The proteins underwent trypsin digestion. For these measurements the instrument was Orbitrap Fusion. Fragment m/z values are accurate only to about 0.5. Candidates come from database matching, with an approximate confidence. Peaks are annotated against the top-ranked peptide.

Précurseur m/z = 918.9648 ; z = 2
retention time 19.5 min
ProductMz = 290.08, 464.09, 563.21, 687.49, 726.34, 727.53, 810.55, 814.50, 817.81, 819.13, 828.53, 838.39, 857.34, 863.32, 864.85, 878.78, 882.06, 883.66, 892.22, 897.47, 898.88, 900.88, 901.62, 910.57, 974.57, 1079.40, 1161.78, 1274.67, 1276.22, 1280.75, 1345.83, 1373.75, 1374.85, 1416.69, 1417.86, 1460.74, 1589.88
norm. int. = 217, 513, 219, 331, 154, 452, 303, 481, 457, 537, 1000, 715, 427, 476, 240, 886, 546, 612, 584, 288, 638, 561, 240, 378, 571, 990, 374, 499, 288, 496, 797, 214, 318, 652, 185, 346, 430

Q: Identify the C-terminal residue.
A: K, lysine.

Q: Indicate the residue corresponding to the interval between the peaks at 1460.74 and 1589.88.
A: The residue matching the gap of 129.14 is glutamate (E), residue mass 129.04.

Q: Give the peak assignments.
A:
464.09: y4
563.21: y5
687.49: b12^2
726.34: y6
863.32: y7
974.57: b9
1079.40: y9
1274.67: b11
1373.75: b12
1416.69: y12
1417.86: y12+i
1460.74: b13
1589.88: b14

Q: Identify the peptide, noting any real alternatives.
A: LLGHHSISEHYVSETK 99%

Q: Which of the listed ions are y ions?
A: y4, y5, y6, y7, y9 and y12.

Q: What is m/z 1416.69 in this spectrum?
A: The ion at m/z 1416.69 is y12, corresponding to the last 12 residues (HSISEHYVSETK), charge 1+.

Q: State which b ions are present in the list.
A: b9, b11, b12, b13 and b14.

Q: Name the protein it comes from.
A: Vitamin B12-dependent ribonucleotide reductase (B2M23_17070, A0AAC9QWY7), residues 187 to 202 (other genes whose proteins hold it: 2).